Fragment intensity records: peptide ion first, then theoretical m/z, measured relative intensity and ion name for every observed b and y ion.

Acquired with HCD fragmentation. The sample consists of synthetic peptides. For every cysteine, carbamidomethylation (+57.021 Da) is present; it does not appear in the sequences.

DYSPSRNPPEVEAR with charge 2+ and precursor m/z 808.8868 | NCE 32
1442.655 (33) "b13"
1371.618 (166) "b12"
1143.506 (67) "b10"
911.458 (100) "y8"
820.358 (100) "b7"
797.415 (233) "y7"
751.373 (999) "y13++"
706.315 (33) "b6"
626.326 (33) "y11++"
474.267 (100) "y4"
279.098 (33) "b2"
246.156 (366) "y2"
175.119 (100) "y1"

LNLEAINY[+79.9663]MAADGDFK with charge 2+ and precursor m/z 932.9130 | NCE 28
1395.565 (559) "y12"
1324.528 (460) "y11"
1211.444 (759) "y10"
1097.401 (90) "y9"
854.371 (240) "y8"
723.331 (300) "y7"
652.294 (320) "y6"
581.257 (270) "y5"
541.298 (110) "b5"
470.261 (90) "b4"
466.230 (300) "y4"
341.218 (330) "b3"
294.181 (190) "y2"
228.134 (999) "b2"
147.113 (80) "y1"

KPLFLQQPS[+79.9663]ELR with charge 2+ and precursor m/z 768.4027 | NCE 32
1050.498 (210) "y8"
855.509 (799) "b7"
727.450 (430) "b6"
704.355 (250) "y11++"
599.392 (579) "b5"
486.307 (639) "b4"
417.246 (190) "y3"
339.239 (579) "b3"
288.203 (999) "y2"
226.155 (749) "b2"
175.119 (619) "y1"

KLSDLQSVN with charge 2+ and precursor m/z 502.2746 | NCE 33
871.488 (120) "b8"
772.420 (320) "b7"
685.388 (240) "b6"
557.329 (200) "b5"
444.245 (130) "b4"
386.714 (30) "b7++"
343.198 (40) "b6++"
329.218 (40) "b3"
319.161 (20) "y3"
279.168 (10) "b5++"
242.186 (50) "b2"
232.129 (80) "y2"
133.061 (999) "y1"

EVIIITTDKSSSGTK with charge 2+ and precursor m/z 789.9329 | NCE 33
1350.747 (100) "y13"
1237.663 (420) "y12"
1124.579 (819) "y11"
1011.495 (999) "y10"
910.448 (310) "y9"
809.400 (150) "y8"
725.412 (10) "y14++"
694.373 (220) "y7"
675.877 (200) "y13++"
619.335 (210) "y12++"
568.370 (40) "b5"
566.278 (190) "y6"
562.793 (190) "y11++"
506.251 (140) "y10++"
479.246 (80) "y5"
455.727 (20) "y9++"
455.286 (290) "b4"
392.214 (60) "y4"
342.202 (879) "b3"
305.182 (30) "y3"
248.160 (20) "y2"
229.118 (899) "b2"
147.113 (70) "y1"

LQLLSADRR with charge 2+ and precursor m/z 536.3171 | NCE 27
958.543 (60) "y8"
897.515 (30) "b8"
830.484 (50) "y7"
741.414 (120) "b7"
717.400 (30) "y6"
604.316 (40) "y5"
517.284 (10) "y4"
479.775 (999) "y8++"
468.318 (40) "b4"
415.746 (50) "y7++"
359.204 (10) "y6++"
355.234 (140) "b3"
331.220 (400) "y2"
242.150 (180) "b2"
175.119 (100) "y1"

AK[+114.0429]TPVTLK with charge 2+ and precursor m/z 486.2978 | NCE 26
825.483 (60) "b7"
712.399 (70) "b6"
658.413 (999) "y6"
611.351 (40) "b5"
557.366 (410) "y5"
450.779 (200) "y7++"
415.230 (170) "b3"
361.245 (130) "y3"
356.703 (20) "b6++"
314.182 (260) "b2"
260.197 (70) "y2"
147.113 (180) "y1"

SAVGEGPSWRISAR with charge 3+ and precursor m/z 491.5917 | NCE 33
693.368 (20) "y13++"
657.849 (390) "y12++"
608.315 (999) "y11++"
579.804 (130) "y10++"
570.793 (20) "b11++"
515.283 (390) "y9++"
486.772 (50) "y8++"
446.272 (20) "y4"
333.188 (10) "y3"
258.145 (30) "b3"
175.119 (50) "y1"
159.076 (180) "b2"

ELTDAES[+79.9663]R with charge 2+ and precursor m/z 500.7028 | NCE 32
758.272 (220) "y6"
657.224 (110) "y5"
542.197 (140) "y4"
243.134 (120) "b2"
175.119 (999) "y1"

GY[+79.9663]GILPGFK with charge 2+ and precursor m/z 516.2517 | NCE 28
731.445 (200) "y7"
584.248 (90) "b5"
561.340 (320) "y5"
471.164 (260) "b4"
448.255 (999) "y4"
358.080 (270) "b3"
351.203 (110) "y3"
301.058 (200) "b2"
294.181 (70) "y2"
147.113 (110) "y1"

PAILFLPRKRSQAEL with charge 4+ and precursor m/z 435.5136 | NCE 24
729.433 (30) "y12++"
672.891 (30) "y11++"
599.357 (20) "y10++"
542.815 (50) "y9++"
542.334 (70) "b5"
536.651 (999) "b14+++"
493.637 (140) "b13+++"
469.958 (20) "b12+++"
395.265 (40) "b4"
282.181 (60) "b3"
169.097 (120) "b2"
132.102 (170) "y1"

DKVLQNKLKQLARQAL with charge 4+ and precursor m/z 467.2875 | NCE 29
799.478 (91) "y7"
762.473 (161) "y13++"
705.931 (262) "y12++"
671.420 (343) "y6"
641.901 (232) "y11++"
598.362 (131) "b10++"
584.880 (151) "y10++"
584.340 (121) "b5"
579.016 (787) "b15+++"
558.336 (656) "y5"
555.337 (212) "b14+++"
541.674 (646) "y14+++"
534.332 (282) "b9++"
520.832 (222) "y9++"
512.651 (71) "b13+++"
508.651 (313) "y13+++"
487.299 (212) "y4"
456.282 (242) "b4"
428.270 (121) "y11+++"
399.243 (111) "b10+++"
343.198 (282) "b3"
336.214 (71) "y6++"
244.129 (282) "b2"
203.139 (121) "y2"
132.102 (999) "y1"